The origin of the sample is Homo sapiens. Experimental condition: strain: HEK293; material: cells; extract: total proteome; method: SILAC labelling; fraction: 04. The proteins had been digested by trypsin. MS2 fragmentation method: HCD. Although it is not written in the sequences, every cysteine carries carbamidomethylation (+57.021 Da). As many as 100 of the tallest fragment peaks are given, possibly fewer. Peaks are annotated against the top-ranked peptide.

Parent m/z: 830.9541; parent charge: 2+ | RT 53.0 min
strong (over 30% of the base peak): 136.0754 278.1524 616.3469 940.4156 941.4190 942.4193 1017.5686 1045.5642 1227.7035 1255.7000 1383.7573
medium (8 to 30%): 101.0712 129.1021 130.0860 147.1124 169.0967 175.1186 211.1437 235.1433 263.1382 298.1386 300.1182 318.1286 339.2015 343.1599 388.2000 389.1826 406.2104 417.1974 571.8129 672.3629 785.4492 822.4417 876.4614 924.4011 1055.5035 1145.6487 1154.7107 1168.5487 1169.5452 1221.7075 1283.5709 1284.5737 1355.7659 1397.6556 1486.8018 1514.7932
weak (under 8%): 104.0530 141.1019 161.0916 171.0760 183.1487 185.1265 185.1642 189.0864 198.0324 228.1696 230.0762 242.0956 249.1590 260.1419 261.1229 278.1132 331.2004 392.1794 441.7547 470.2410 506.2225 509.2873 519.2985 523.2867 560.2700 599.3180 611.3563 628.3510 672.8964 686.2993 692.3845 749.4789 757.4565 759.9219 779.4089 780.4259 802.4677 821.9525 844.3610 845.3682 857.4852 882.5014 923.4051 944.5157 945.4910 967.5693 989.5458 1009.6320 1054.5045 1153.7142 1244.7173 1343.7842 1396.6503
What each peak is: 101.0712 is imm(Q) | 104.0530 is imm(M) | 129.1021 is y(1)-H2O+ | 130.0860 is y(1)-NH3+ | 136.0754 is imm(Y) | 147.1124 is y(1)+ | 161.0916 is a(2)+ | 171.0760 is b(2)-H2O+ | 183.1487 is int(LP-CO) | 189.0864 is b(2)+ | 211.1437 is int(LP) | 260.1419 is y(2)-H2O+ | 261.1229 is y(2)-NH3+ | 278.1524 is y(2)+ | 300.1182 is b(3)-H2O+ | 318.1286 is b(3)+ | 339.2015 is int(PLQ) | 388.2000 is y(3)-H2O+ | 389.1826 is y(3)-NH3+ | 406.2104 is y(3)+ | 417.1974 is b(4)+ | 441.7547 is b(8)++ | 470.2410 is int(PLQM) | 519.2985 is y(4)+ | 523.2867 is b(9)++ | 571.8129 is b(10)++ | 599.3180 is y(5)-NH3+ | 616.3469 is y(5)+ | 628.3510 is b(11)++ | 672.3629 is b(6)+ | 692.3845 is b(12)++ | 757.4565 is a(7)+ | 779.4089 is y(6)+ | 780.4259 is y(13)++ | 785.4492 is b(7)+ | 821.9525 is prec-H2O++ | 822.4417 is prec-NH3++ | 876.4614 is y(7)+ | 882.5014 is b(8)+ | 989.5458 is y(8)+ | 1017.5686 is a(9)+ | 1045.5642 is b(9)+ | 1145.6487 is y(9)+ | 1227.7035 is a(11)+ | 1244.7173 is y(10)+ | 1255.7000 is b(11)+ | 1343.7842 is y(11)+ | 1355.7659 is a(12)+ | 1383.7573 is b(12)+ | 1486.8018 is a(13)+ | 1514.7932 is b(13)+
Rank 1: TSEVVRLPYPLQMK
Estimated confidence: high
Modified residues: none; Molecular formula: C75H125N19O21S; Calculated mass: 1659.9018 Da; Protein: Endoplasmic reticulum membrane protein complex subunit 7 (EMC7, Q9NPA0); Position in protein: 128-141; Taxon: Homo sapiens; Order not fixed by the main ion series: none